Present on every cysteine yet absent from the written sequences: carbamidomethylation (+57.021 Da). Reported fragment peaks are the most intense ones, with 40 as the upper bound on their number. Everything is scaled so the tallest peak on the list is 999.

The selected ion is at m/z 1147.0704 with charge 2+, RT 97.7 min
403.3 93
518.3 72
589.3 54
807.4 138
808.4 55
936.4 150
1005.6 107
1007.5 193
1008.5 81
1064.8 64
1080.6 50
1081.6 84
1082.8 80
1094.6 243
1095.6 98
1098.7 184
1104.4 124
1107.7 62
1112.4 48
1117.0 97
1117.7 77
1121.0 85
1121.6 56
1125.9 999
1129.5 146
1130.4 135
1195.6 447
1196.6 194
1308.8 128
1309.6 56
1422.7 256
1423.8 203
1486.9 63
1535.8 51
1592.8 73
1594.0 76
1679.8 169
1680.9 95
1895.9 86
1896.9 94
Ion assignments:
y12: 1195.6
y14: 1422.7
y11: 1094.6
y14 M+1: 1423.8
y12 M+1: 1196.6
y10: 1007.5
b10: 1098.7
y17: 1679.8
y9: 936.4
y8: 807.4
y13: 1308.8
y11 M+1: 1095.6
y17 M+1: 1680.9
y19 M+1: 1896.9
y4: 403.3
y19: 1895.9
b10-NH3: 1081.6
y10 M+1: 1008.5
y16 M+1: 1594.0
y16: 1592.8
y5: 518.3
b14: 1486.9
y13 M+1: 1309.6
y8 M+1: 808.4
y6: 589.3
y15: 1535.8
b10-H2O: 1080.6
Assignment: [+43.0058]-KILSESGLNITSAESMADGAQK
Est. probability: 85%
Close rivals: other [15%]
Modifications: carbamylation on the N-terminus
Molecular formula: C94H161N27O37S
Explained intensity: 63%
Cleavages seen: 14 of 21
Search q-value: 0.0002
Source protein: Succinate--CoA ligase [ADP-forming] subunit beta (sucC, P80886)
Species: Bacillus subtilis
Order taken from the database: K1-L3, S4-E5, S15-M16, G19-K22

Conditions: This one is from Bacillus subtilis subsp. subtilis str. 168. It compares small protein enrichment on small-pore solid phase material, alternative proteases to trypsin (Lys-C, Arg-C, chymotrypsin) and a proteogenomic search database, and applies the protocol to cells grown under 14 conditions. Sample details: strain: 168 trp+; material: cells; extract: Lys-C digest; method: LTQ Orbitrap Elite, CID. Proteolysis was carried out with trypsin. Tandem mass spectra were obtained by CID. Fragment tolerance: 0.5 m/z.